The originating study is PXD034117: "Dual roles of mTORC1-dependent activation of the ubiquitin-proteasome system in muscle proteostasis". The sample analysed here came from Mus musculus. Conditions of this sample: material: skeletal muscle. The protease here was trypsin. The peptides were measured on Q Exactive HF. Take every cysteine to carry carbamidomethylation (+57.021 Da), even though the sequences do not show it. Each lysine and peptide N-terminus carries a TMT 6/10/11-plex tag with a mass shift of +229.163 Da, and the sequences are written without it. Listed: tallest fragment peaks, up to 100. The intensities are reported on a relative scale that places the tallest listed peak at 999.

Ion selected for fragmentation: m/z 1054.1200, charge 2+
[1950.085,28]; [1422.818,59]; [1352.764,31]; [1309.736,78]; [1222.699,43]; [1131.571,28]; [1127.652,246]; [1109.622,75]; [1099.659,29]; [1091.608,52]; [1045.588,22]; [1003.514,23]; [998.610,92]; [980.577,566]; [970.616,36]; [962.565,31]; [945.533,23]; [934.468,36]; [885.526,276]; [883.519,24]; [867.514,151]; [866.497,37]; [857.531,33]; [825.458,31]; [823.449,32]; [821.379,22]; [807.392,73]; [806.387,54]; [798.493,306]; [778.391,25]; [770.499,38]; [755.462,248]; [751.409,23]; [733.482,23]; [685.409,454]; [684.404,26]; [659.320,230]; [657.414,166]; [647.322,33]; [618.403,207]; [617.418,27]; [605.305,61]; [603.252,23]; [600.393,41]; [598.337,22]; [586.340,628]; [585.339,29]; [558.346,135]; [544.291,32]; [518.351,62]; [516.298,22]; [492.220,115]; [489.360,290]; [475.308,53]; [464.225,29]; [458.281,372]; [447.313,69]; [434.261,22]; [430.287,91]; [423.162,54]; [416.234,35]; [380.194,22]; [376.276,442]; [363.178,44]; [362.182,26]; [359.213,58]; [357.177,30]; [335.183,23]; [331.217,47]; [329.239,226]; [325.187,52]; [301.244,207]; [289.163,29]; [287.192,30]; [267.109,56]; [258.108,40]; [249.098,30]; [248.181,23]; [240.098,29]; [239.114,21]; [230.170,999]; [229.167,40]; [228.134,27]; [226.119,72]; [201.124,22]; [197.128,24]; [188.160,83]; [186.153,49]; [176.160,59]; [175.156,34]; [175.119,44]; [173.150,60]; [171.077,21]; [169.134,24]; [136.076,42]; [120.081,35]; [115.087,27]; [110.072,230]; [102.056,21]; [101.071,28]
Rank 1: VEQVLSLEPQHELK
Probability correct: 99%
Next best: n/a
Mods: only the fixed ones; Calculated monoisotopic mass: 2106.2090 Da; Matched intensity: 79%; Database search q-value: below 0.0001; Residues the ladder does not order: none
Peaks accounted for: 101.071 imm(Q), 102.056 imm(E), 110.072 imm(H), 201.124 internal LS, 226.119 internal PQ, 228.134 internal QV, 230.170 whole tag, 239.114 internal HE-CO, 240.098 internal EQ-H2O, 249.098 internal HE-H2O, 258.108 internal EQ, 267.109 internal HE, 301.244 a1, 329.239 b1, 357.177 internal EQV, 362.182 internal HEL-H2O, 363.178 internal PQH, 376.276 y1, 380.194 internal HEL, 430.287 a2, 458.281 b2, 489.360 y2, 492.220 internal EPQH, 558.346 a3, 586.340 b3, 600.393 y3-H2O, 605.305 internal PQHEL, 618.403 y3, 657.414 a4, 685.409 b4, 755.462 y4, 770.499 a5, 798.493 b5, 857.531 a6, 866.497 y5-NH3, 867.514 b6-H2O, 883.519 y5, 885.526 b6, 962.565 y6-H2O, 970.616 a7, 980.577 y6, 998.610 b7, 1091.608 y7-H2O, 1099.659 a8, 1109.622 y7, 1127.652 b8, 1222.699 y8, 1309.736 y9, 1352.764 b10, 1422.818 y10
Apparently also in the isolation window: EGQDFPVQVEEVAAK, 2+, precursor 1052.57. Ions: 416.234 b2, 447.313 y2, 518.351 y3, 544.291 b3, 617.418 y4, 659.320 b4, 806.387 b5